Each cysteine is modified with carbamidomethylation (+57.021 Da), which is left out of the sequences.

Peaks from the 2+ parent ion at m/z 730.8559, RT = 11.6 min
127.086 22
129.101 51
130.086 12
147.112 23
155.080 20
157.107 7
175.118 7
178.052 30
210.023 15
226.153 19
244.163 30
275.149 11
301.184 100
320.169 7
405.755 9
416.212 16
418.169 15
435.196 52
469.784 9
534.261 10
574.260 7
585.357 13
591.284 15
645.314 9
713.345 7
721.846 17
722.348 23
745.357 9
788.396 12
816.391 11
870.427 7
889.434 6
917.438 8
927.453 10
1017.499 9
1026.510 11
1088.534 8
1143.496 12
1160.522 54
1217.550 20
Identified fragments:
* 127.086 = int(GP-28)
* 129.101 = y(1)-18
* 130.086 = y(1)-17
* 147.112 = y(1)
* 155.080 = int(GP)
* 226.153 = y(2)-18
* 244.163 = y(2)
* 301.184 = y(3)
* 320.169 = b(2)
* 416.212 = y(4)
* 418.169 = b(3)-17
* 435.196 = b(3)
* 534.261 = b(4)
* 574.260 = b(5)-17
* 591.284 = b(5)
* 645.314 = y(6)
* 721.846 = prec-18(2+)
* 722.348 = prec-17(2+)
* 745.357 = b(7)
* 788.396 = a(8)
* 816.391 = b(8)
* 870.427 = y(9)
* 917.438 = b(9)
* 927.453 = y(10)
* 1026.510 = y(11)
* 1143.496 = b(11)-17
* 1160.522 = b(11)
* 1217.550 = b(12)
Possible identities:
- RYDVGPGATQDGPK (confidence 99%)
Modifications: none
Elemental formula: C62H97N19O22
Calculated mass: 1459.7056 Da
Error: -5.7 ppm
Explained intensity: 82%
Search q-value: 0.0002
Organism: Streptomyces coelicolor
Residues whose order the peaks leave open: R1-Y2, P6-G7

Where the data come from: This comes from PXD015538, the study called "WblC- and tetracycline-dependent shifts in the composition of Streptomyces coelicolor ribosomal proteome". The origin of the sample is Streptomyces coelicolor A3(2). Experimental condition: strain: A3(2); material: 70S ribosome fraction; genotype: wild type; treatment: untreated. Enzymatic digestion was performed using trypsin. Fragmentation: HCD; instrument: Q Exactive.